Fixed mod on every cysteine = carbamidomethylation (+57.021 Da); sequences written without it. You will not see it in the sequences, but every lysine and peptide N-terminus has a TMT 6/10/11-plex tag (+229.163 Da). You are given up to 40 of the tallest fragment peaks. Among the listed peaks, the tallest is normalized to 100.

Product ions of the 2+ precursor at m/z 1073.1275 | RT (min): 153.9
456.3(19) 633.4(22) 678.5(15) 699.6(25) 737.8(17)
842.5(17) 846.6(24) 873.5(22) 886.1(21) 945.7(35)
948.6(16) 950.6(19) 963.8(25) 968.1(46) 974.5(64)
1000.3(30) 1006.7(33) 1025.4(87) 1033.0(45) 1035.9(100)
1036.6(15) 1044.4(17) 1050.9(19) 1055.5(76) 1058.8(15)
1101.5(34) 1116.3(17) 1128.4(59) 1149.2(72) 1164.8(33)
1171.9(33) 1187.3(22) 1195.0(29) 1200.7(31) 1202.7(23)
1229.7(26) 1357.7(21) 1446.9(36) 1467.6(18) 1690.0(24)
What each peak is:
- y8, 873.5
- y9, 974.5
- y11, 1200.7
- y13, 1446.9
- y15, 1690.0
- b4, 699.6
- b5, 846.6
- b6, 945.7
- b7, 1058.8
- b8, 1171.9
- b2 or y4-NH3, 456.3
Peptide: LIQDFVLLTTAVEVAQR (0.90)
Modified residues: only the fixed ones
Calculated monoisotopic mass: 2144.2408 Da
Bonds covered: 7 of 16
Organism: Homo sapiens
Observed mass: 2144.240 Da

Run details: Species sampled: Homo sapiens. Proximity-labeling proteomics compared the interaction partners of the closely related G protein subunits Gαi1 and Gαi2 to explain why Gαi1 engages targets such as PDZ-RhoGEF more strongly. Labeled proteins were digested on bead, multiplexed with TMT 11-plex and fractionated, so each run mixes all conditions. Digestion enzyme: trypsin. Setup: Orbitrap Fusion, CID. Fragments were measured at unit resolution, so match them within 0.5 m/z.